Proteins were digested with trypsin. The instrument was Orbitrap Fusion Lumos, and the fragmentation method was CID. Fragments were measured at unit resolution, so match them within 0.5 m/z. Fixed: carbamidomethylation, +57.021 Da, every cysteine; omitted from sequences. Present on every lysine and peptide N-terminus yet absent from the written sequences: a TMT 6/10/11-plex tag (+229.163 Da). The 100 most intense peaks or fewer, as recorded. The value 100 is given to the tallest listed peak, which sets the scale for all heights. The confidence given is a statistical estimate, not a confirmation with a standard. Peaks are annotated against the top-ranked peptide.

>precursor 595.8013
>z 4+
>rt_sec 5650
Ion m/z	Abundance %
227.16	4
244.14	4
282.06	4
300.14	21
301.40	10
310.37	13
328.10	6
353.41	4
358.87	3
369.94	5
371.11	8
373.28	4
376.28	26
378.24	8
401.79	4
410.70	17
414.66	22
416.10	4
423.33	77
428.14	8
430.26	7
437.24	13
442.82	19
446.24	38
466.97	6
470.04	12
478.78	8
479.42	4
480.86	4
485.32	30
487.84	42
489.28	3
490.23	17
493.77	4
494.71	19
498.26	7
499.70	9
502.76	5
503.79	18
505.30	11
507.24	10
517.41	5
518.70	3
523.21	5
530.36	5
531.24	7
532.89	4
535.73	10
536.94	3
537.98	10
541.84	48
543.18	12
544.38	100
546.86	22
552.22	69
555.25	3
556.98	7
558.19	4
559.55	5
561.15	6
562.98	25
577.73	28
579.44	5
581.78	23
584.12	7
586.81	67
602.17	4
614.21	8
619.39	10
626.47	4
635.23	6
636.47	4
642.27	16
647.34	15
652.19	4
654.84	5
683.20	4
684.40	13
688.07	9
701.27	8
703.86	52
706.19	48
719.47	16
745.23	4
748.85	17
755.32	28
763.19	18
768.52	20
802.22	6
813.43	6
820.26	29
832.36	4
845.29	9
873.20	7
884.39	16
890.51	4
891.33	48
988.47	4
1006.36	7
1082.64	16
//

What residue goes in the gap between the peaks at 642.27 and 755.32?
Peak-to-peak difference 113.05; matches leucine or isoleucine (L/I), residue mass 113.08.

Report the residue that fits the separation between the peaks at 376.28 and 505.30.
The residue matching the gap of 129.02 is glutamate (E), residue mass 129.04.

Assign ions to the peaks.
y3 2+ 310.37, y1 376.28, y5 2+ 423.33, b2 430.26, y6 2+ 487.84, y2 505.30, b8-H3PO4 2+ 541.84, y7 2+ 544.38, b8-H2O 2+ 581.78, y3 619.39, b4 642.27, b9 2+ 647.34, y9 2+ 684.40, b10 2+ 703.86, b11-H3PO4 2+ 719.47, y10 2+ 748.85, b5 755.32, b11 2+ 768.52, y11 2+ 813.43, y5 845.29, b6 884.39, b8-H3PO4 1082.64

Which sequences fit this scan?
1) VTPDIEES(+79.97)LLEPENEK: near certain

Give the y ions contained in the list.
y1, y2, y3, y5, y6, y7, y9, y10 and y11.

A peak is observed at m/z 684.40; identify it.
Ion y9 2+ is the peak at m/z 684.40: the last 9 residues (SLLEPENEK), charge 2+.